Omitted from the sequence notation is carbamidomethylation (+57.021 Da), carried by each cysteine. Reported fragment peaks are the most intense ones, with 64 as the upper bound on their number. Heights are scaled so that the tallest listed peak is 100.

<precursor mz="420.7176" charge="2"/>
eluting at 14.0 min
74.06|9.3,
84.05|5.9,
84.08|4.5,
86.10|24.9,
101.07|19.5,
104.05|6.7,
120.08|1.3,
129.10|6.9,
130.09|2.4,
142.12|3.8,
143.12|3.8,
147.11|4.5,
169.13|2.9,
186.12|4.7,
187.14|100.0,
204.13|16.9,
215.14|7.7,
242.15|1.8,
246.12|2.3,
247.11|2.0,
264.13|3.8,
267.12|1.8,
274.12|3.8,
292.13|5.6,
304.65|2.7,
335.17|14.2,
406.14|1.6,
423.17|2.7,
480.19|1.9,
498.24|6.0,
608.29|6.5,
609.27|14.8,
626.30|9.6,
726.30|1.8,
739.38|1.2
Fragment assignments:
| m/z | ion |
|---|---|
| 74.06 | a1 |
| 84.05 | Q-NH3 immonium |
| 84.08 | K-NH3 immonium |
| 86.10 | L/I immonium |
| 101.07 | Q immonium |
| 104.05 | M immonium |
| 129.10 | y1-H2O |
| 130.09 | y1-NH3 |
| 147.11 | y1 |
| 186.12 | y2-H2O |
| 187.14 | a2 |
| 204.13 | y2 |
| 215.14 | b2 |
| 242.15 | IQ internal |
| 264.13 | QY-CO internal |
| 292.13 | QY internal |
| 335.17 | y3 |
| 423.17 | QYM internal |
| 480.19 | QYMG internal |
| 498.24 | y4 |
| 609.27 | y5-NH3 |
| 626.30 | y5 |
| 739.38 | y6 |
Ranking:
#1 TIQYMGK (0.99)
Modified residues: none | Elemental formula: C37H61N9O11S | Precursor error: -0.6 ppm | Explained intensity: 89% | Observed mass: 839.421 Da

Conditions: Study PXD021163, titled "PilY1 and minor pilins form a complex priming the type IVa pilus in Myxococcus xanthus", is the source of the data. The sample is from Myxococcus xanthus DK 1622. Proteins were cut into peptides with trypsin. Acquisition was done on Q Exactive.